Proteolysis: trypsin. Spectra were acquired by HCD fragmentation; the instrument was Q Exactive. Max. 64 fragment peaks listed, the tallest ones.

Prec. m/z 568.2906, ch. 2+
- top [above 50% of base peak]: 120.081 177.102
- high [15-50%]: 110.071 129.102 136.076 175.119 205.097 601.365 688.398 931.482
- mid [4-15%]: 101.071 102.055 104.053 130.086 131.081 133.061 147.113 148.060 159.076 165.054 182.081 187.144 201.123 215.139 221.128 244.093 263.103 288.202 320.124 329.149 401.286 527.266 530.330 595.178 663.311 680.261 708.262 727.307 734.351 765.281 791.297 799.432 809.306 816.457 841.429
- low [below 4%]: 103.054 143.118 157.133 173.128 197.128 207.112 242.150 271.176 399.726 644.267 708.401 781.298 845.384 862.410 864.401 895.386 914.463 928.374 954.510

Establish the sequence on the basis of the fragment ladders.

The precursor sits at m/z 568.2906 with charge 2+, so the neutral mass is 1134.567 Da.

From a start of water plus a proton (19.018), the y ions read from the C-terminal end:
y1 175.119: +156.101 = R
y2 288.202: +113.083 = L/I
y3 401.286: +113.084 = L/I
y4 530.330: +129.044 = E
y5 601.365: +71.035 = A
y6 688.398: +87.033 = S
y7 816.457: +128.059 = Q
y8 931.482: +115.025 = D
From the last y ion to the whole peptide (MH+): 204.09 = a gap that could be F + G

b series, N-terminal residue first, counted from a proton (1.007):
b2 205.097: +204.090 = a gap that could be F + G
b3 320.124: +115.027 = D

Reading, N- to C-terminus: {204.090}DQSAELLR (unresolved stretches are given as masses). Read L as L or I.

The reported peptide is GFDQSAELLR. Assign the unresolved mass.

- GF: calculated 204.090, observed 204.090
Peptide mass: 1134.567 Da (calculated).

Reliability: secure, 99%
Peak identities: 175.119 y1 | 288.202 y2 | 401.286 y3 | 530.330 y4 | 601.365 y5 | 688.398 y6 | 816.457 y7 | 931.482 y8 | 205.097 b2 | 320.124 b3 | 271.176 y2-NH3 | 799.432 y7-NH3 | 399.726 y7-H2O^2 | 914.463 y8-NH3 | 177.102 a2 | 131.081 internal SA-CO | 159.076 internal SA | 244.093 internal DQ | 263.103 internal FD | 101.071 Q immonium | 102.055 E immonium | 120.081 F immonium